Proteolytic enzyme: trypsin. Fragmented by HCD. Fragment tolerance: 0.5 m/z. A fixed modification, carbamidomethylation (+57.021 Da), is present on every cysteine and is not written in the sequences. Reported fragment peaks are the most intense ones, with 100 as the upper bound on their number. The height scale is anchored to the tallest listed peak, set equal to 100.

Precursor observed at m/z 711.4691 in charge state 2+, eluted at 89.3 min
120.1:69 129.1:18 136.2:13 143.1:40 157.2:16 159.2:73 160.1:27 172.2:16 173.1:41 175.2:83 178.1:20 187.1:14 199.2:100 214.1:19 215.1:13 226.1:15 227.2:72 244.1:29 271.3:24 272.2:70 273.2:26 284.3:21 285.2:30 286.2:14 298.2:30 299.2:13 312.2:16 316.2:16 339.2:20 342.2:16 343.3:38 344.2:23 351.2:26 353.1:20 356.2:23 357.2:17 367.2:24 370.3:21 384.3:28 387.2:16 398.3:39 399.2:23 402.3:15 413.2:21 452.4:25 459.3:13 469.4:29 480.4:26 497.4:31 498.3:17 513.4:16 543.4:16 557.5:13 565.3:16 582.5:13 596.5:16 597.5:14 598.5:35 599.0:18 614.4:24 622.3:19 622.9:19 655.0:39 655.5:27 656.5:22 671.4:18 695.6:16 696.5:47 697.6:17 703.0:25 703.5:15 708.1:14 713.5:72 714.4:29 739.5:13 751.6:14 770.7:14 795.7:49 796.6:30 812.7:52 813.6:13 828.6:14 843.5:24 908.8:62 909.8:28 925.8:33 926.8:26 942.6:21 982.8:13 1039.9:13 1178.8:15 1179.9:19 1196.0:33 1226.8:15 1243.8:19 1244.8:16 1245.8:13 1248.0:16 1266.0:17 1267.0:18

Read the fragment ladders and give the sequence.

At charge 2+, a precursor m/z of 711.4691 gives a neutral mass of 1420.924 Da.

y ions: C-terminus first, starting mass water plus a proton (19.018):
y1 175.2: +156.2 = R
y3 402.3: +227.1 = a gap that could be A + R, or K/Q + V, or L/I + N
y5 614.4: +212.1 = a gap that could be D + P, or L/I + V
y6 713.5: +99.1 = V
y7 812.7: +99.2 = V
y8 925.8: +113.1 = L/I
y(n) 1196.0: +270.2 = a gap that could be N + R
Difference between MH+ and the last y ion: 225.9 = a gap that could be E + P, or L/I + L/I

b ladder, starting at 1.007 for a proton, read from the N-terminus:
b2 227.2: +226.2 = a gap that could be E + P, or L/I + L/I
b3 284.3: +57.1 = G
b4 398.3: +114.0 = N
b5 497.4: +99.1 = V
b(n) 1248.0: +750.6 = a stretch of undetermined residues
Subtract the last b ion from the whole peptide (MH+, less water): 155.9 = R

Sequence with mass gaps: (226.2 Da)GNVLVV(212.1 Da)(227.1 Da)R. L stands for leucine or isoleucine, which have the same mass.

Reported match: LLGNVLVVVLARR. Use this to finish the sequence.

LL accounts for the 226.2 gap (calc. 226.168).
VL accounts for the 212.1 gap (calc. 212.152).
AR accounts for the 227.1 gap (calc. 227.138).
Its calculated mass is 1420.924 Da, and the precursor gives 1420.924.

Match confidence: 99%
Ions assigned: 157.2 [y1-H2O+]; 175.2 [y1+]; 199.2 [a2+]; 227.2 [b2+]; 284.3 [b3+]; 370.3 [a4+]; 384.3 [y3-H2O+]; 398.3 [b4+]; 402.3 [y3+]; 469.4 [a5+]; 480.4 [b5-NH3+]; 497.4 [b5+]; 596.5 [y5-H2O+]; 598.5 [y11++]; 614.4 [y5+]; 655.0 [y12++]; 713.5 [y6+]; 714.4 [y6+ 13C]; 812.7 [y7+]; 813.6 [y7+ 13C]; 925.8 [y8+]; 1196.0 [y11+]; 1248.0 [b12+]